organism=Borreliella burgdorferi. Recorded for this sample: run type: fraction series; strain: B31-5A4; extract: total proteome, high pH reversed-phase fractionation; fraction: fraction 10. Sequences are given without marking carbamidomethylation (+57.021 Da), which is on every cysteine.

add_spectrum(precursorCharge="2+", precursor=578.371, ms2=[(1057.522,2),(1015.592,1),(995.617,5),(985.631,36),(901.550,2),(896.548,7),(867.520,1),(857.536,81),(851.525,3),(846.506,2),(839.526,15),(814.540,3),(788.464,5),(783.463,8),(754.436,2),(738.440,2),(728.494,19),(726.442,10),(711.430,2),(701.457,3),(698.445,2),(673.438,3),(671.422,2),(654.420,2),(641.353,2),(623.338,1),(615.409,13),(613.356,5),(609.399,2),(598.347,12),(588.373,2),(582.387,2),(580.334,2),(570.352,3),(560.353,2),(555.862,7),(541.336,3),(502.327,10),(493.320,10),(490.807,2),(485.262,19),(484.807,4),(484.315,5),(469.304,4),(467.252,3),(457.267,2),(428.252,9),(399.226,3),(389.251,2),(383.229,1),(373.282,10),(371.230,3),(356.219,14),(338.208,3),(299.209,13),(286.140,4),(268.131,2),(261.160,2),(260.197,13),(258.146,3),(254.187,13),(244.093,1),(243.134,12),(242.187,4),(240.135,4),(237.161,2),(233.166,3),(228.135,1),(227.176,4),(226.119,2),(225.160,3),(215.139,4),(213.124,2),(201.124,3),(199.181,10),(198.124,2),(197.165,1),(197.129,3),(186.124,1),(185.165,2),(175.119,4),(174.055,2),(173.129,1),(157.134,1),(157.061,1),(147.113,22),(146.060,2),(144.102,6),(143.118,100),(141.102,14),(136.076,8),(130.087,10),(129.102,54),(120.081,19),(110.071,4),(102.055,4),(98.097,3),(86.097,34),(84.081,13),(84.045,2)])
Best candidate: [Acetyl]-KEKLIELIK 40%; else [Acetyl]-KELKIELIK 30%
The order of two neighbouring residues is in doubt.
Measured neutral mass: 1154.727 Da
Peak assignments (top candidate):
| m/z | ion |
|---|---|
| 84.05 | immonium E-H2O |
| 84.08 | immonium K-NH3 |
| 86.10 | immonium L/I |
| 102.06 | immonium E |
| 129.10 | y1-H2O |
| 130.09 | y1-NH3 |
| 143.12 | a1 |
| 147.11 | y1 |
| 199.18 | int. LI-CO |
| 215.14 | int. IE-CO |
| 227.18 | int. LI |
| 240.14 | int. EK-H2O |
| 242.19 | y2-H2O |
| 243.13 | int. IE |
| 258.15 | int. EK |
| 260.20 | y2 |
| 338.21 | int. LIE-H2O |
| 356.22 | int. LIE |
| 371.23 | int. EKL |
| 373.28 | y3 |
| 383.23 | b6-H2O 2+ |
| 428.25 | b3 |
| 469.30 | int. LIEL |
| 484.32 | y4-H2O |
| 484.81 | y8-NH3 2+ |
| 493.32 | y8 2+ |
| 502.33 | y4 |
| 541.34 | b4 |
| 615.41 | y5 |
| 654.42 | b5 |
| 728.49 | y6 |
| 783.46 | b6 |
| 896.55 | b7 |
| 985.63 | y8 |